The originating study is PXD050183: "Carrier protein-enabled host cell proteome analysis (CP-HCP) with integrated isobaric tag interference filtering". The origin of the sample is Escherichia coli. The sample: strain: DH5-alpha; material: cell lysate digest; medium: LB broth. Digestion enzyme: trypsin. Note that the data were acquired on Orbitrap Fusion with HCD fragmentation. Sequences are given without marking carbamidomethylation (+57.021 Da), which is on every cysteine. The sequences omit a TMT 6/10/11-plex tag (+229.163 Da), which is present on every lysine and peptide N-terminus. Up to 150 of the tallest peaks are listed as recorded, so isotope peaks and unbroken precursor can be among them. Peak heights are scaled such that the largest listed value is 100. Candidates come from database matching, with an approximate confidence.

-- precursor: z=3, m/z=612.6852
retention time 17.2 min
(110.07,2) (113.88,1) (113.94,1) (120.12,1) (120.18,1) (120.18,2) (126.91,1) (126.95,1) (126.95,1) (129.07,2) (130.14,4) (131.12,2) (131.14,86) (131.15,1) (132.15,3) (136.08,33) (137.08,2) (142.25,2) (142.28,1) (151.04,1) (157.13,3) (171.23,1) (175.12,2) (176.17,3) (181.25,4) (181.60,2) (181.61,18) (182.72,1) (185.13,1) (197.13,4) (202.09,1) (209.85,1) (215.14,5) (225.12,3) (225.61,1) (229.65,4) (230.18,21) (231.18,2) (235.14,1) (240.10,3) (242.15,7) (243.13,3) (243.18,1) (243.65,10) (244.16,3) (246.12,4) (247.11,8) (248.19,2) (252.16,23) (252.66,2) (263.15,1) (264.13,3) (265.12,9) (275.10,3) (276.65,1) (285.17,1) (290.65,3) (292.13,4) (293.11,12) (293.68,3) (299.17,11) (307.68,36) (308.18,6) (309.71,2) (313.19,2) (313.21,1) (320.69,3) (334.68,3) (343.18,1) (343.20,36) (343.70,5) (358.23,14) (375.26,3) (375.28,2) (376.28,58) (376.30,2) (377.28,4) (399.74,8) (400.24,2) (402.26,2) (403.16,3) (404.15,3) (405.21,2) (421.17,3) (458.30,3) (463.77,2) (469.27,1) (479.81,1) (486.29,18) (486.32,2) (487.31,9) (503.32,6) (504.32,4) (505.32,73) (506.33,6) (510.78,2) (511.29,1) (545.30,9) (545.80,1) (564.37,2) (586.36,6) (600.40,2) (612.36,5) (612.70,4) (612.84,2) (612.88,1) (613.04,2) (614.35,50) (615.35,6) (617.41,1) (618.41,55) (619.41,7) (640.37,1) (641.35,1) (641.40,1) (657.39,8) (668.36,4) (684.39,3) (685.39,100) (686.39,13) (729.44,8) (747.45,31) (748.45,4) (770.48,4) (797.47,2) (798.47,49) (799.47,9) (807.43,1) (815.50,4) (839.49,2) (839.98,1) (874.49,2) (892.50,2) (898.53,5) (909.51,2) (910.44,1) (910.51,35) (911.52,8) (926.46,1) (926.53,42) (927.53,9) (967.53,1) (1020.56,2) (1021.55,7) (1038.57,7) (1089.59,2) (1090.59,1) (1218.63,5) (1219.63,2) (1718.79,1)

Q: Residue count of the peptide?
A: A total of 11 residues.

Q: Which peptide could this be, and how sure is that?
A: QQQALQYELEK
Match probability: 99%
Could also be: none found

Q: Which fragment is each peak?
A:
- b4, 685.39
- reporter ion, 131.14
- y2, 505.32
- y1, 376.28
- y3, 618.41
- b3, 614.35
- b5, 798.47
- b6, 926.53
- y5, 910.51
- imm Y, 136.08
- y4, 747.45
- b2, 486.29
- b1, 358.23
- b4 M+1, 686.39
- YE internal, 293.11
- YE-CO internal, 265.12
- y2-H2O, 487.31
- b5 M+1, 799.47
- b6 M+1, 927.53
- y4-H2O, 729.44
- a4, 657.39
- y5 M+1, 911.52
- LQ internal, 242.15
- y3 M+1, 619.41
- y6, 1038.57
- y6-NH3, 1021.55
- b3 M+1, 615.35
- a3, 586.36
- y2 M+1, 506.33
- EL-CO internal, 215.14
- a6, 898.53
- b8, 1218.63
- a5, 770.48
- y1 M+1, 377.28
- y4 M+1, 748.45
- b4-NH3, 668.36
- reporter ion, 130.14
- QY internal, 292.13
- y2-H2O++, 244.16
- QYE internal, 421.17
- QY-CO internal, 264.13
- YE-H2O internal, 275.10
- QYE-H2O internal, 403.16
- EL-H2O internal, 225.12
- EL internal, 243.13
- AL-CO internal, 157.13
- reporter ion M+1, 132.15
- a2, 458.30
- b6-NH3, 909.51
- b8 M+1, 1219.63
- y6-H2O++, 510.78
- QAL internal, 313.19
- b7, 1089.59
- y6-H2O, 1020.56
- LQY internal, 405.21
- y3-H2O, 600.40
- imm Y M+1, 137.08
- y3++, 309.71
- y5-H2O, 892.50
- AL internal, 185.13
- reporter ion, 131.15
- y6-H2O++ M+1, 511.29
- b7 M+1, 1090.59
- b2-NH3, 469.27